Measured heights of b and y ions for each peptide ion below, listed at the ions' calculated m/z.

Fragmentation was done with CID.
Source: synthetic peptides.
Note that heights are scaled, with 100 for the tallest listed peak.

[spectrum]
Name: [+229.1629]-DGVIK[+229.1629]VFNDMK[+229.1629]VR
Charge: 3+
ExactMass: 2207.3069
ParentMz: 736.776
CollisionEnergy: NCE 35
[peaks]
ion at 274.187, 4 y2
ion at 316.226, 2 y3++
ion at 345.197, 20 b1
ion at 381.747, 62 y4++
ion at 402.219, 18 b2
ion at 439.260, 6 y5++
ion at 486.318, 32 b5++
ion at 501.287, 26 b3
ion at 535.852, 30 b6++
ion at 569.816, 4 y7++
ion at 609.387, 22 b7++
ion at 614.371, 54 b4
ion at 619.350, 10 y8++
ion at 631.445, 10 y3
ion at 666.408, 24 b8++
ion at 723.922, 78 b9++
ion at 762.486, 82 y4
ion at 789.442, 10 b10++
ion at 797.979, 28 y9++
ion at 854.521, 52 y10++
ion at 877.513, 10 y5
ion at 904.055, 14 y11++
ion at 932.566, 90 y12++
ion at 968.071, 34 b11++
ion at 971.629, 6 b5
ion at 991.556, 24 y6
ion at 1017.605, 100 b12++
ion at 1070.697, 6 b6
ion at 1138.624, 18 y7
ion at 1217.766, 4 b7
ion at 1237.693, 10 y8
ion at 1446.836, 18 b9

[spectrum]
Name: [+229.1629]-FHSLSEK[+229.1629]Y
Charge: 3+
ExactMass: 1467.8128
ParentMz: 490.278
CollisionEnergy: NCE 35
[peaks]
ion at 182.081, 14 y1
ion at 257.652, 23 b2++
ion at 301.168, 59 b3++
ion at 334.694, 27 y3++
ion at 357.710, 45 b4++
ion at 377.239, 9 b1
ion at 378.210, 14 y4++
ion at 401.226, 32 b5++
ion at 465.748, 55 b6++
ion at 478.269, 50 y6++
ion at 514.298, 36 b2
ion at 539.339, 55 y2
ion at 601.330, 27 b3
ion at 644.377, 23 b7++
ion at 668.382, 32 y3
ion at 714.414, 9 b4
ion at 755.414, 100 y4
ion at 868.498, 5 y5

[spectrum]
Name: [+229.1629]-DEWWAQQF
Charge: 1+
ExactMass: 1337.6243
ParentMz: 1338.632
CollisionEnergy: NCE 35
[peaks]
ion at 474.240, 12 b2
ion at 660.319, 30 b3
ion at 846.398, 52 b4
ion at 917.435, 56 b5
ion at 1045.494, 70 b6
ion at 1173.553, 100 b7

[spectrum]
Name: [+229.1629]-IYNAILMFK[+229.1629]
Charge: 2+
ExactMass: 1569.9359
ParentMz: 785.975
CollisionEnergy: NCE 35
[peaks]
ion at 343.254, 56 b1
ion at 376.276, 51 y1
ion at 506.318, 35 b2
ion at 523.344, 86 y2
ion at 620.361, 59 b3
ion at 654.385, 90 y3
ion at 691.398, 95 b4
ion at 767.469, 100 y4
ion at 804.482, 80 b5
ion at 880.553, 53 y5
ion at 917.566, 79 b6
ion at 951.590, 32 y6
ion at 1048.606, 50 b7
ion at 1065.633, 43 y7
ion at 1195.675, 17 b8
ion at 1228.696, 78 y8

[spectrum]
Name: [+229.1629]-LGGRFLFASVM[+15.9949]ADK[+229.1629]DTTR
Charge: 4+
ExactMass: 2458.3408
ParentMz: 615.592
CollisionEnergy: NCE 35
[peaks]
ion at 377.214, 38 y3
ion at 425.253, 62 y5++
ion at 639.382, 12 b10++
ion at 684.853, 12 y10++
ion at 695.052, 100 b15+++
ion at 748.418, 38 b12++
ion at 762.417, 25 b17+++
ion at 805.932, 38 b13++

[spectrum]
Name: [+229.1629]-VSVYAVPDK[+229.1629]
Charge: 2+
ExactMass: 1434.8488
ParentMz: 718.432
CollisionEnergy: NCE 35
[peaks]
ion at 329.239, 13 b1
ion at 376.276, 65 y1
ion at 416.271, 13 b2
ion at 491.303, 2 y2
ion at 515.339, 21 b3
ion at 588.355, 100 y3
ion at 678.402, 26 b4
ion at 687.424, 19 y4
ion at 749.440, 45 b5
ion at 758.461, 17 y5
ion at 848.508, 87 b6
ion at 921.524, 33 y6
ion at 1020.593, 8 y7
ion at 1060.588, 49 b8
ion at 1107.625, 28 y8

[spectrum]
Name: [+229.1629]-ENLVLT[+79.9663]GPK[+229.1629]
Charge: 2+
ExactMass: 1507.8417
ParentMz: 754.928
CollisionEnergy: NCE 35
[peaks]
ion at 359.213, 8 b1
ion at 376.276, 20 y1
ion at 473.256, 20 b2
ion at 530.350, 100 y3
ion at 586.340, 13 b3
ion at 685.408, 31 b4
ion at 711.364, 8 y4
ion at 798.492, 17 b5
ion at 824.448, 8 y5
ion at 923.516, 5 y6
ion at 1036.528, 3 b7
ion at 1133.581, 3 b8
ion at 1150.643, 4 y8

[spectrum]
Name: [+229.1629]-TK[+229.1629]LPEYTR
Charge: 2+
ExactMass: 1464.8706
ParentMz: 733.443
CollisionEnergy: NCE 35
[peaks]
ion at 276.167, 3 y2
ion at 331.218, 8 b1
ion at 389.708, 2 y6++
ion at 439.230, 87 y3
ion at 514.331, 34 b5++
ion at 568.273, 17 y4
ion at 595.863, 29 b6++
ion at 646.387, 53 b7++
ion at 665.325, 50 y5
ion at 688.476, 42 b2
ion at 778.409, 24 y6
ion at 801.560, 60 b3
ion at 898.613, 1 b4
ion at 1027.655, 100 b5
ion at 1135.667, 17 y7
ion at 1190.719, 12 b6
ion at 1291.766, 38 b7

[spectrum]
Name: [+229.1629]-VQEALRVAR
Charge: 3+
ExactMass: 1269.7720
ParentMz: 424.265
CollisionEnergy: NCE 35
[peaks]
ion at 173.116, 3 y3++
ion at 175.119, 28 y1
ion at 246.156, 11 y2
ion at 307.708, 2 y5++
ion at 329.239, 2 b1
ion at 343.227, 2 y6++
ion at 345.224, 32 y3
ion at 407.748, 24 y7++
ion at 457.297, 2 b2
ion at 463.785, 77 b6++
ion at 513.319, 100 b7++
ion at 548.837, 50 b8++
ion at 586.340, 3 b3
ion at 926.562, 8 b6

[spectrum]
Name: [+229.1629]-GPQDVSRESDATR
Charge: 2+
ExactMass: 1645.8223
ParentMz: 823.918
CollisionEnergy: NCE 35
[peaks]
ion at 287.192, 4 b1
ion at 347.204, 56 y3
ion at 462.231, 3 y4
ion at 485.269, 3 b7++
ion at 510.757, 4 y9++
ion at 512.303, 8 b3
ion at 549.263, 15 y5
ion at 593.307, 1 b9++
ion at 627.330, 100 b4
ion at 650.820, 22 b10++
ion at 678.305, 8 y6
ion at 680.826, 6 y12++
ion at 686.339, 4 b11++
ion at 726.398, 8 b5
ion at 736.863, 18 b12++
ion at 813.430, 1 b6
ion at 921.438, 1 y8
ion at 969.531, 6 b7
ion at 1020.507, 34 y9
ion at 1098.574, 14 b8
ion at 1135.534, 3 y10
ion at 1185.606, 1 b9
ion at 1300.633, 87 b10
ion at 1371.670, 1 b11
ion at 1472.718, 8 b12

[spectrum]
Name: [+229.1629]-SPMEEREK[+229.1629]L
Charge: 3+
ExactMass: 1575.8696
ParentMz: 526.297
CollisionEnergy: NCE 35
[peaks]
ion at 317.202, 9 b1
ion at 387.755, 31 y4++
ion at 452.277, 100 y5++
ion at 480.245, 7 b6++
ion at 489.360, 21 y2
ion at 516.798, 6 y6++
ion at 544.766, 3 b7++
ion at 545.295, 11 b3
ion at 618.402, 11 y3
ion at 630.845, 21 y8++
ion at 674.338, 71 b4
ion at 803.381, 9 b5

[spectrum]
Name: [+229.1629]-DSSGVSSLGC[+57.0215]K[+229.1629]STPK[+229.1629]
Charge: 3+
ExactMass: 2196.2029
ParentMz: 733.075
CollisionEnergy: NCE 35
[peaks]
ion at 331.208, 1 y4++
ion at 345.197, 21 b1
ion at 376.276, 19 y1
ion at 432.229, 6 b2
ion at 473.328, 65 y2
ion at 509.837, 13 y5++
ion at 519.261, 8 b3
ion at 574.376, 10 y3
ion at 576.283, 12 b4
ion at 618.363, 38 y7++
ion at 661.408, 26 y4
ion at 675.351, 41 b5
ion at 718.421, 100 y9++
ion at 762.383, 41 b6
ion at 768.908, 21 b11++
ion at 811.471, 8 y11++
ion at 812.424, 28 b12++
ion at 839.982, 23 y12++
ion at 849.415, 28 b7
ion at 862.948, 53 b13++
ion at 883.498, 21 y13++
ion at 927.014, 64 y14++
ion at 962.499, 10 b8
ion at 1018.666, 4 y5
ion at 1019.521, 37 b9
ion at 1178.697, 1 y6
ion at 1179.551, 4 b10
ion at 1235.718, 6 y7
ion at 1522.866, 1 y10